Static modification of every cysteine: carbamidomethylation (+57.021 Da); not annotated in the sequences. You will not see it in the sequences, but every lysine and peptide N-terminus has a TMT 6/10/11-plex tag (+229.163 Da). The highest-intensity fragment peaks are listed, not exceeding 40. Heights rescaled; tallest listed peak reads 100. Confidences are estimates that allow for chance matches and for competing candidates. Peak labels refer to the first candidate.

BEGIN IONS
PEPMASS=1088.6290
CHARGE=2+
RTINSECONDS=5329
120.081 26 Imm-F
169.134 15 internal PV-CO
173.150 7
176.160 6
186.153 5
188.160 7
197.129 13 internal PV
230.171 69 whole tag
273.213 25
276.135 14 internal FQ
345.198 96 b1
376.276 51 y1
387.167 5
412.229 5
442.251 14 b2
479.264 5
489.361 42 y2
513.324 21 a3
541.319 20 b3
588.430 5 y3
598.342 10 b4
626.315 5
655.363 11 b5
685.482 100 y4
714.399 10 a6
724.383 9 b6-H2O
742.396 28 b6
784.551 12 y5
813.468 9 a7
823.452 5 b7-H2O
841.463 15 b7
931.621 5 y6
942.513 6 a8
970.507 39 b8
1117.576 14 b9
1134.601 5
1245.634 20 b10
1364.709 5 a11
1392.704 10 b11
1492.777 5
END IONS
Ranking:
1. DPVGGSVEFQFVPVLK 99%
Modified residues: only the fixed ones; Molecular formula: C97[13C]8H164N20[15N]2O27; Calculated monoisotopic mass: 2175.2345 Da; Error: +4.1 ppm; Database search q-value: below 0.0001; Measured neutral mass: 2175.243 Da

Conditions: Species: Mus musculus. Sample details: material: skeletal muscle. The proteins had been digested by trypsin. The instrument used was Q Exactive HF.